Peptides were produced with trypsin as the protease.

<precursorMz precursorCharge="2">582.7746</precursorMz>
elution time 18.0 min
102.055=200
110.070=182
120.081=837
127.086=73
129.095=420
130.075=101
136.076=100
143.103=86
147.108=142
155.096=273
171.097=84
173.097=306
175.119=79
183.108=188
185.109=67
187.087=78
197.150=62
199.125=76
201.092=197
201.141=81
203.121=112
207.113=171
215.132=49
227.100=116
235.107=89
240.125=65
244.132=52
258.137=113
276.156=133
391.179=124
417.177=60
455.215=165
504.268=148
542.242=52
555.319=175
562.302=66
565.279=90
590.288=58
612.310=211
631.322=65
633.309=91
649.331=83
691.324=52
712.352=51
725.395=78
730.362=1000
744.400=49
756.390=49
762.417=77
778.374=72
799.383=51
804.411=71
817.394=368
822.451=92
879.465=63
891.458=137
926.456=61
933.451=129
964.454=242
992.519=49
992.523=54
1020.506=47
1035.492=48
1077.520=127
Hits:
* EAFSPELDEK, probability 99%
PTMs: none
Chemical formula: C51H77N11O20
Monoisotopic mass: 1163.5346 Da
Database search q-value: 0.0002
Observed mass: 1163.535 Da
Residues the ladder does not order: E9-K10
Annotation: 102.055 (a1) | 120.081 (Imm-F) | 276.156 (y2) | 391.179 (y3) | 417.177 (b4-H2O) | 455.215 (PELD internal) | 504.268 (y4) | 633.309 (y5) | 712.352 (y6-H2O) | 730.362 (y6) | 799.383 (y7-H2O) | 817.394 (y7) | 964.454 (y8) | 1035.492 (y9)